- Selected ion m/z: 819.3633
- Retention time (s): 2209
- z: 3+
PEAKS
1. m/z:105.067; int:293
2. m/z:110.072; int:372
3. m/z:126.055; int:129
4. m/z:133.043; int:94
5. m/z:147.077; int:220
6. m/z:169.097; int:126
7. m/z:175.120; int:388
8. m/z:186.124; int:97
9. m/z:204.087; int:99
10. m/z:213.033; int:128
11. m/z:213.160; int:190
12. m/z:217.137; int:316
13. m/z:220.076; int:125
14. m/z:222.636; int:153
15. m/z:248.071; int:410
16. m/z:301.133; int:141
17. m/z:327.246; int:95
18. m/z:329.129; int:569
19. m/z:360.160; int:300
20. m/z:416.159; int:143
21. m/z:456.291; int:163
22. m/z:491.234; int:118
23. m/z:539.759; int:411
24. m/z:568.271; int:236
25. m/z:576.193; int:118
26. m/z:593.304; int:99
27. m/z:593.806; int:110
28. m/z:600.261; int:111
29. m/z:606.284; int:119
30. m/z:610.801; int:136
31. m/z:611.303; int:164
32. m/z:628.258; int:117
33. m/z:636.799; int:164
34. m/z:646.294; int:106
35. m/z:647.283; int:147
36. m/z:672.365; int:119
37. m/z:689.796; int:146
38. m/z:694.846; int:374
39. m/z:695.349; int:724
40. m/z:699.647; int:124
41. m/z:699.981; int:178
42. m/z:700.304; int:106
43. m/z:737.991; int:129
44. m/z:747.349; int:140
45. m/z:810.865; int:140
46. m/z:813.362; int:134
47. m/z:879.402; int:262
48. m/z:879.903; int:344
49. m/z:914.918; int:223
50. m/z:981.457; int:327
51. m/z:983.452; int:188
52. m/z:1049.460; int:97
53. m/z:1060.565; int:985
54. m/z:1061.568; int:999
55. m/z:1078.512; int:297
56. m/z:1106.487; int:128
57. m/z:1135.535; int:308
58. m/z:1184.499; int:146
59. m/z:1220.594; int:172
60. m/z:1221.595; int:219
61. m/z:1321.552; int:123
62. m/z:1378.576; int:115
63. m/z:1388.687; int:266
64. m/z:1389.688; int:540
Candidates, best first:
* MIDMHAHYNAHGPPHTMQPDR 99%
Modified residues: none; Formula: C104H154N34O30S3; Error: -2.1 ppm; Share of listed intensity explained: 41%; Organism: Homo sapiens; Measured neutral mass: 2455.068 Da
Explained peaks: 539.759 -> y9++, 175.120 -> y1, 110.072 -> immonium H, 879.903 -> y15++ M+1, 981.457 -> y8, 217.137 -> a2, 1135.535 -> y10, 360.160 -> b3, 1078.512 -> y9, 879.402 -> y15++, 568.271 -> y10++, 914.918 -> y16++, 983.452 -> y17++, 699.981 -> y18+++ M+1, 636.799 -> y11++, 1184.499 -> b10, 689.796 -> b12++, 747.349 -> y6, 810.865 -> y14++, 813.362 -> parent-H2O+++, 737.991 -> y19+++, 1106.487 -> y19++, 699.647 -> y18+++, 1321.552 -> b11, 491.234 -> y8++, 628.258 -> b5, 1378.576 -> b12, 600.261 -> a5, 646.294 -> y5

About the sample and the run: The sample was prepared from Homo sapiens. Recorded for this sample: material: bladder tissue; method: LC-MS/MS, Q Exactive HF. The enzyme used for digestion was trypsin. Fragmentation mode: HCD.